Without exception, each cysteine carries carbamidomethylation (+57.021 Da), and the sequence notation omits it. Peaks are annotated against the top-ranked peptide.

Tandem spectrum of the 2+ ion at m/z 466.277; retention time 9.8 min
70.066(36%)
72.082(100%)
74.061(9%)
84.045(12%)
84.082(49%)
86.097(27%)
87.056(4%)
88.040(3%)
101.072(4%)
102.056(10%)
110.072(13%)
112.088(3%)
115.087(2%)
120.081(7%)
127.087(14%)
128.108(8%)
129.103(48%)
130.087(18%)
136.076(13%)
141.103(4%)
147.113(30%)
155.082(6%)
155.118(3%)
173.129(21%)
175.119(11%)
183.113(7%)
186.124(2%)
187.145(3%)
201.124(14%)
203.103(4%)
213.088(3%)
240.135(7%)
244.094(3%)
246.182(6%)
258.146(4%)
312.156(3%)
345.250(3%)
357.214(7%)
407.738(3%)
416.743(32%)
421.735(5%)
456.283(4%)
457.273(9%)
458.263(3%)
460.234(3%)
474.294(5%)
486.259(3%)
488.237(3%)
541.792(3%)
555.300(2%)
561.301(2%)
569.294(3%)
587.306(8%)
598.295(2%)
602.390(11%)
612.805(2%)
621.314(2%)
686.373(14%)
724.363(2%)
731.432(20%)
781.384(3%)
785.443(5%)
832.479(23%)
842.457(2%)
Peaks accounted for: 72.08 (V immonium), 74.06 (T immonium), 84.05 (E-H2O immonium), 84.08 (K-NH3 immonium), 102.06 (E immonium), 129.10 (y1-H2O+), 130.09 (y1-NH3+), 147.11 (y1+), 173.13 (a2+), 183.11 (b2-H2O+), 201.12 (b2+), 240.14 (int. EK-H2O), 246.18 (y2+), 258.15 (int. EK), 312.16 (b3-H2O+), 345.25 (y3+), 357.21 (y6-H2O++), 407.74 (y7-H2O++), 416.74 (y7++), 456.28 (y4-H2O+), 457.27 (prec-H2O++), 458.26 (b4+), 474.29 (y4+), 486.26 (int. EKEV), 488.24 (int. TEKE), 569.29 (b5-H2O+), 587.31 (b5+), 602.39 (y5+), 686.37 (b6+), 731.43 (y6+), 785.44 (b7+), 832.48 (y7+)
Sequence: VTEKEVVK (99%)
PTMs: none
Calculated mass: 930.5386 Da
Intensity explained: 71%
Backbone bonds with an ion: 7 of 7
Organism: Homo sapiens
Observed mass: 930.539 Da

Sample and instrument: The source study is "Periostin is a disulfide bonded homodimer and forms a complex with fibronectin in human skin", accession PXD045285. Source organism: Homo sapiens. Conditions of this sample: material: skin; fraction: lower gel band. Enzyme used for proteolysis: trypsin. Setup: Orbitrap Eclipse, HCD.